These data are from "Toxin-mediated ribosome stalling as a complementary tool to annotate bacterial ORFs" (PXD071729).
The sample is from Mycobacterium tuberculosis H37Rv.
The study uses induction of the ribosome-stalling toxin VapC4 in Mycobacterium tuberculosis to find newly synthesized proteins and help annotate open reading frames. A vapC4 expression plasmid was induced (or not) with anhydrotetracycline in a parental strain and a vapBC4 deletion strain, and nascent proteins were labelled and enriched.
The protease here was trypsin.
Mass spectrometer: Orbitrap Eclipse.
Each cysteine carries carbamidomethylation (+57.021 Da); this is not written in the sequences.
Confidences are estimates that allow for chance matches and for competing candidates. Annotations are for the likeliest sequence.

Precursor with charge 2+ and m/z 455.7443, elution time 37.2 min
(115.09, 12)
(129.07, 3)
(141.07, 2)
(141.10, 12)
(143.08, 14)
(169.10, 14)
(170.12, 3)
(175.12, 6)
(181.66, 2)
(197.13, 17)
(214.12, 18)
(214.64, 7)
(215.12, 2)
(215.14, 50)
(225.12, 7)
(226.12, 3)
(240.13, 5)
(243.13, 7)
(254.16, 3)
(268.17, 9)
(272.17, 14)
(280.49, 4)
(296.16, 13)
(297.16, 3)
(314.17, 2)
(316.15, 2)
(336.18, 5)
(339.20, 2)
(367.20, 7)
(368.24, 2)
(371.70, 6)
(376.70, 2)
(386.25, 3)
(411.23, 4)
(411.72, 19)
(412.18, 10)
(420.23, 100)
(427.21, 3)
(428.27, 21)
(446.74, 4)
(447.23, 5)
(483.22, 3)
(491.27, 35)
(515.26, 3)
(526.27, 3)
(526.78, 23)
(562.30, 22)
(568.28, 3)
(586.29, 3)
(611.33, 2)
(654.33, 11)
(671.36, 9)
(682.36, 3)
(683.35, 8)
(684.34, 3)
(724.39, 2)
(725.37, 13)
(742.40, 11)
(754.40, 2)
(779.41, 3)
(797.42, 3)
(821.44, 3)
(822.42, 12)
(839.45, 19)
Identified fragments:
129.07 int AG
141.10 a2
169.10 b2
175.12 y1
226.12 int PAG
240.13 b3
254.16 y2-H2O
272.17 y2
297.16 b4
336.18 y6 2+
371.70 y7 2+
411.72 y8-NH3 2+
412.18 int PAGAD
420.23 y8 2+
428.27 y3
446.74 precursor-H2O 2+
447.23 precursor-NH3 2+
483.22 b6
526.27 y4-NH3
568.28 int PAGADR
654.33 y6-NH3
671.36 y6
724.39 y7-H2O
725.37 y7-NH3
742.40 y7
821.44 y8-H2O
822.42 y8-NH3
839.45 y8
Sequence: APAGADRPR
Reliability: 99%
Modified residues: none; Error: -4.4 ppm; Intensity explained: 51%; Backbone bonds with an ion: 7 of 8; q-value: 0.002; Taxon: Mycobacterium tuberculosis; Cleavage: one end was not made by the enzyme; Stretches of unproven order: A5-D6